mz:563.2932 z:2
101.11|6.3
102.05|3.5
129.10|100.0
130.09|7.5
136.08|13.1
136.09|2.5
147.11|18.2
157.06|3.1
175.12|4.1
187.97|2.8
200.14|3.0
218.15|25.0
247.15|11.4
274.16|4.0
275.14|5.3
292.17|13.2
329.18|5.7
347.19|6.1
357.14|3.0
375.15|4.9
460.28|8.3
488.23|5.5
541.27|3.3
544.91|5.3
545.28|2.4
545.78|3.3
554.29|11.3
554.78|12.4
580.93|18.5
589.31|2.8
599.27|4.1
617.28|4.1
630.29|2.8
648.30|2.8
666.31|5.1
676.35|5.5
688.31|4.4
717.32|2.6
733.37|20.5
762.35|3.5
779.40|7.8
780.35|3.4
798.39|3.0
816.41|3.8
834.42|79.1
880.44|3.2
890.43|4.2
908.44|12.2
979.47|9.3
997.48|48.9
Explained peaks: 147.11 y1 +K, 218.15 y2 +A, 347.19 y3 +E, 460.28 y4 +L, 589.31 y5 +E, 676.35 y6 +S, 733.37 y7 +G, 834.42 y8 +T, 997.48 y9 +Y, 292.17 b2 +KY, 666.31 b6, 779.40 b7 +L, 908.44 b8 +E, 979.47 b9 +A, 129.10 y1-H2O, 130.09 y1-NH3, 200.14 y2-H2O, 329.18 y3-H2O, 816.41 y8-H2O, 274.16 b2-H2O, 275.14 b2-NH3, 648.30 b6-H2O, 890.43 b8-H2O, 101.11 a1, 880.44 a8, 554.29 p-H2O++, 554.78 p-NH3++, 375.15 TGSE internal, 102.05 E immonium, 136.08 Y immonium
Ranking:
1) KYTGSELEAK | very strong, 99%
Modifications: none
Elemental formula: C49H80N12O18
Theoretical neutral mass: 1124.5714 Da
Bonds covered: 9 of 9
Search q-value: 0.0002
Protein: Uncharacterized mitochondrial outer membrane protein YPR098C (YPR098C, Q06089)
Observed mass: 1124.572 Da
Order taken from the database: none

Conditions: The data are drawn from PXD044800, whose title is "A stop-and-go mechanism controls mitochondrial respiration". Organism(s): Saccharomyces cerevisiae. The protease here was trypsin. Instrument used: Orbitrap Exploris 480.